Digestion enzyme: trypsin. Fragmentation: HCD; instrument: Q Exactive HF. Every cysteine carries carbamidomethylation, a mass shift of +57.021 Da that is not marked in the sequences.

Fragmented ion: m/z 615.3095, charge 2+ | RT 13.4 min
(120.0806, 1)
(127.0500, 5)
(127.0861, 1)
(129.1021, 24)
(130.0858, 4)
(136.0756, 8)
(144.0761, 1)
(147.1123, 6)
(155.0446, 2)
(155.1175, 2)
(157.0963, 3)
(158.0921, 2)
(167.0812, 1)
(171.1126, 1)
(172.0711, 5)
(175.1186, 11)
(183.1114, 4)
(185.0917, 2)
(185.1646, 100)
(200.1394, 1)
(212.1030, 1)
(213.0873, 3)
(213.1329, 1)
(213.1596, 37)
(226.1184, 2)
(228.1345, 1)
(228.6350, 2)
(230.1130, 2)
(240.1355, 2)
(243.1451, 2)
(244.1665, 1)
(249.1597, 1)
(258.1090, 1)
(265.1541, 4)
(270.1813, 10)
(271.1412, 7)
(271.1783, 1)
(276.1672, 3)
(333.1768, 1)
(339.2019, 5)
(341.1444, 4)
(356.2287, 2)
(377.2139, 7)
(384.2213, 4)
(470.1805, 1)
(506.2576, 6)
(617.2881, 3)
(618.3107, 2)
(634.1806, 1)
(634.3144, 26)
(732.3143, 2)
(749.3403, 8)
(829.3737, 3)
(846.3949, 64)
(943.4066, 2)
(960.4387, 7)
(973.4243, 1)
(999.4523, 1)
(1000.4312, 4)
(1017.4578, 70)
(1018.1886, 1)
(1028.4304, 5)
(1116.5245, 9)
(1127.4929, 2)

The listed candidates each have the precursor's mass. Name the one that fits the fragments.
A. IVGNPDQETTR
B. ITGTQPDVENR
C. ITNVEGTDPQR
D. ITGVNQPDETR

Answer: A, IVGNPDQETTR.

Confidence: 0.99
Interpreted peaks: 129.1021 = internal-VG-CO, 144.0761 = internal-GN-CO, 157.0963 = internal-VG, 158.0921 = y(1)-NH3, 172.0711 = internal-GN, 175.1186 = y(1), 185.0917 = internal-PD-CO, 185.1646 = a(2), 212.1030 = internal-NP, 213.0873 = internal-PD, 213.1596 = b(2), 230.1130 = internal-QE-CO, 258.1090 = internal-QE, 270.1813 = b(3), 271.1412 = internal-VGN, 276.1672 = y(2), 341.1444 = internal-PDQ, 356.2287 = a(4), 377.2139 = y(3), 384.2213 = b(4), 506.2576 = y(4), 617.2881 = y(5)-NH3, 634.3144 = y(5), 732.3143 = y(6)-NH3, 749.3403 = y(6), 829.3737 = y(7)-NH3, 846.3949 = y(7), 943.4066 = y(8)-NH3, 960.4387 = y(8), 999.4523 = y(9)-H2O, 1000.4312 = y(9)-NH3, 1017.4578 = y(9), 1116.5245 = y(10)